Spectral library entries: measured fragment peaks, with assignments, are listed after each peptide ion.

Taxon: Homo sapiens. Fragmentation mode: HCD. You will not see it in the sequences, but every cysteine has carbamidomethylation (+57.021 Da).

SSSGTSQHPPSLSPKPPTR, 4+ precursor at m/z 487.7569
110.073	9	imm. H
129.067	18	?
129.103	15	?
147.078	40	a(2)
157.062	9	b(2)-H2O
175.073	26	b(2)
175.120	6	y(1)
226.157	26	internal-PK
235.642	14	y(4) 2+
244.094	6	b(3)-H2O
245.115	12	?
348.216	10	y(6) 2+
373.224	7	y(3)
391.731	6	y(7) 2+
392.899	10	y(11) 3+
438.586	5	y(12) 3+
439.737	12	?
439.988	6	?
457.244	6	?
470.276	69	y(4)
482.267	6	internal-PPSLS
510.283	8	y(14) 3+
540.320	14	y(10) 2+
543.969	8	y(15) 3+
556.967	7	?
562.972	19	y(16) 3+
579.843	6	y(11)-H2O 2+
580.253	6	?
580.337	5	y(11)-NH3 2+
585.981	20	?
588.845	100	y(11) 2+
591.985	48	y(17) 3+
598.262	10	?
620.992	9	y(18) 3+
621.334	9	?
648.373	7	y(12)-H2O 2+
657.375	16	y(12) 2+
695.425	22	y(6)
782.464	7	y(7)
1176.683	5	y(11)
Probability correct: 0.99